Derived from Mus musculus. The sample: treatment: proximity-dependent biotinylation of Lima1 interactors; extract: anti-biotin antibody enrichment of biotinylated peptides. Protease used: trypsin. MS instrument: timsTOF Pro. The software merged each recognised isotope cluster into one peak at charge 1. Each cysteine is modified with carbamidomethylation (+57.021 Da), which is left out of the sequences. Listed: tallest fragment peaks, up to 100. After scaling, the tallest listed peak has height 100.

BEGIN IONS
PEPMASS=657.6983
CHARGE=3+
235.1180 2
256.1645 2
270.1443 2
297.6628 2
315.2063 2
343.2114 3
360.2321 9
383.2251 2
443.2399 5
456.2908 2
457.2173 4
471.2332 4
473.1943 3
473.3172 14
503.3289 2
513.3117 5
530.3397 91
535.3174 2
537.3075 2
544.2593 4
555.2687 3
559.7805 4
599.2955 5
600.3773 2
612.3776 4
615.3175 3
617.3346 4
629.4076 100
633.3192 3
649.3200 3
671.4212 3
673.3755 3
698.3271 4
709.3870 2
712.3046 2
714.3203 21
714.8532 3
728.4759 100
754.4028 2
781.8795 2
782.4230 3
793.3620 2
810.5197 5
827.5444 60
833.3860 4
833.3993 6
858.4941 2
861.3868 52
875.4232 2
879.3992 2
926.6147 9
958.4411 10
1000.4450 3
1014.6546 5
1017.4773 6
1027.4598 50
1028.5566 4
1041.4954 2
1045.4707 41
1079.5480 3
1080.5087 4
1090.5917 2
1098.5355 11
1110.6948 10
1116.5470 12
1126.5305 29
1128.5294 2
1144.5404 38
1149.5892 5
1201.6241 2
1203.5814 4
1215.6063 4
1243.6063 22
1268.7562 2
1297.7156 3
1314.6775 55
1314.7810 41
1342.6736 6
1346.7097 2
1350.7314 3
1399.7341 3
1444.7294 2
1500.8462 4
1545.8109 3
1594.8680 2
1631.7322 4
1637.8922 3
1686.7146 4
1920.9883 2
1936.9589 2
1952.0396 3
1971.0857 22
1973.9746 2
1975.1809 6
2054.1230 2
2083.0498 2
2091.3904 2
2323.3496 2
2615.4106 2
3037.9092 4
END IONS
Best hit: YGLHQDFPSVVVVGLGKR (prob. 99%)
Chemical formula: C91H143N25O24 | Calculated mass: 1970.0738 Da | Protein match: Cytosol aminopeptidase (Lap3, Q9CPY7) | Residues: 87-104 | Organism: Mus musculus
Fragment ions: y6+ at 629.41, y7+ at 728.48, y5+ at 530.34, y8+ at 827.54, a12+ at 1314.68, b7+ at 861.39, b9-H2O+ at 1027.46, b9+ at 1045.47, b10+ at 1144.54, b10-H2O+ at 1126.53, b11+ at 1243.61, precursor+ at 1971.09, b6+ at 714.32, y4+ at 473.32, a10+ at 1116.55, b8+ at 958.44, y11+ at 1110.69, y3+ at 360.23, y9+ at 926.61, a9+ at 1017.48, b12+ at 1342.67, y5-NH3+ at 513.31, b5+ at 599.30, y8-NH3+ at 810.52, a4+ at 443.24, b4+ at 471.23, a11+ at 1215.61, a7+ at 833.39, y6-NH3+ at 612.38, y14+ at 1500.85, y3-NH3+ at 343.21, y4-NH3+ at 456.29, int. PSVV at 383.23, y6++ at 315.21, int. VVG at 256.16